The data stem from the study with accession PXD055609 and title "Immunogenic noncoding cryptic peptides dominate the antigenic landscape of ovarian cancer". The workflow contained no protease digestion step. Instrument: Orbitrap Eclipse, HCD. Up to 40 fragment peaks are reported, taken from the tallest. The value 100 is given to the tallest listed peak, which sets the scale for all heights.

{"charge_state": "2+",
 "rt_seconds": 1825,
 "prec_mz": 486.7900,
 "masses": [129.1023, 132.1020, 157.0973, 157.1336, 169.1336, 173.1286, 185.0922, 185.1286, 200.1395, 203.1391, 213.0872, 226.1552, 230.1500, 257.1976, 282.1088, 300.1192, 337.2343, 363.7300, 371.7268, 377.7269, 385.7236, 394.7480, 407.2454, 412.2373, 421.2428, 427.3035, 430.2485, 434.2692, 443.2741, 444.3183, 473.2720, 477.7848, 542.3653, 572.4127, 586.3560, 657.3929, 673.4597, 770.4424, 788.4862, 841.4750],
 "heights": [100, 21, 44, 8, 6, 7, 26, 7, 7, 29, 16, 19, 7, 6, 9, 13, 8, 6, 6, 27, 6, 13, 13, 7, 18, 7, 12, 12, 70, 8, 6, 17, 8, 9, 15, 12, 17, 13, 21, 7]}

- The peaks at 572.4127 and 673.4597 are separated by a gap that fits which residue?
  A gap of 101.0470 fits threonine (T), residue mass 101.0477.

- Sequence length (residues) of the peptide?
  9 residues.

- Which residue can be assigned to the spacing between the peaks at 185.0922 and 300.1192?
  Here the gap is 115.0270, a match for aspartate (D) with its residue mass of 115.0269.

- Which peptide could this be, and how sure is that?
  - SPDTKKIAL [99%]

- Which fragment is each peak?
  443.2741: y8^2 | 157.0973: a2 | 203.1391: y2 | 185.0922: b2 | 788.4862: y7 | 132.1020: y1 | 421.2428: b8^2 | 673.4597: y6 | 477.7848: p-H2O^2 | 213.0872: internal-PD | 770.4424: b7 | 394.7480: y7^2 | 300.1192: b3 | 434.2692: y8-H2O^2 | 282.1088: b3-H2O | 572.4127: y5 | 337.2343: y6^2 | 444.3183: y4 | 841.4750: b8 | 230.1500: internal-TK | 185.1286: y2-H2O | 412.2373: b8-H2O^2 | 257.1976: internal-KK | 473.2720: internal-DTKK | 385.7236: b7^2

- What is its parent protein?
  TBC1 domain family member 1 (TBC1D1, Q86TI0), residues 304 to 312.